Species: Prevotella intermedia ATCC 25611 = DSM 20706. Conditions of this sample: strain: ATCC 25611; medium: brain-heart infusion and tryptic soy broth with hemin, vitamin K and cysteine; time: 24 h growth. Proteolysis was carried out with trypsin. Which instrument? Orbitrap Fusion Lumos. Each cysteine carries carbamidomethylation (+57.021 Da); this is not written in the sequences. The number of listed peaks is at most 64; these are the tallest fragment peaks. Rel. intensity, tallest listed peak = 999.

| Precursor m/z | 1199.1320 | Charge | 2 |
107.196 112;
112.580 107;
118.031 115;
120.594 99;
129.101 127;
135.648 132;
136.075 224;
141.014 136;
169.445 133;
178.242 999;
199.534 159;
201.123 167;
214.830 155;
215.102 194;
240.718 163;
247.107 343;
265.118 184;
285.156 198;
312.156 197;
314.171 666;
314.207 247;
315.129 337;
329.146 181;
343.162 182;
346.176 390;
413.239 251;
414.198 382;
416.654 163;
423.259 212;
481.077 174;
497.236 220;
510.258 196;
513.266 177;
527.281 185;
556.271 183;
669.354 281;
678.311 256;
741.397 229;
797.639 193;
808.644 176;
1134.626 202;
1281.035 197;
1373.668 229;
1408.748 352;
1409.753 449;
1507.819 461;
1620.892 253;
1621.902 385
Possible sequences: {"YTVENAVLVDAAAQVLSMVYLK": "highly likely"}
Modifications: none
Formula: C109H177N25O33S
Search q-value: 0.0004
Neutral mass: 2396.249 Da
Fragment matches:
107.196 112 [unassigned];
112.580 107 [unassigned];
118.031 115 [unassigned];
120.594 99 [unassigned];
129.101 127 [y1-H2O];
135.648 132 [unassigned];
136.075 224 [imm(Y)];
141.014 136 [unassigned];
169.445 133 [unassigned];
178.242 999 [unassigned];
199.534 159 [unassigned];
201.123 167 [unassigned];
214.830 155 [unassigned];
215.102 194 [unassigned];
240.718 163 [unassigned];
247.107 343 [b2-H2O];
265.118 184 [b2];
285.156 198 [internal NAV];
312.156 197 [unassigned];
314.171 666 [unassigned];
314.207 247 [unassigned];
315.129 337 [internal ENA];
329.146 181 [internal DAAA];
343.162 182 [internal VEN];
346.176 390 [b3-H2O];
413.239 251 [unassigned];
414.198 382 [internal VENA];
416.654 163 [unassigned];
423.259 212 [y3];
481.077 174 [unassigned];
497.236 220 [unassigned];
510.258 196 [unassigned];
513.266 177 [unassigned];
527.281 185 [unassigned];
556.271 183 [unassigned];
669.354 281 [unassigned];
678.311 256 [b6];
741.397 229 [unassigned];
797.639 193 [unassigned];
808.644 176 [unassigned];
1134.626 202 [y10-NH3];
1281.035 197 [unassigned];
1373.668 229 [unassigned];
1408.748 352 [y13];
1409.753 449 [y13 iso1];
1507.819 461 [y14];
1620.892 253 [y15];
1621.902 385 [y15 iso1]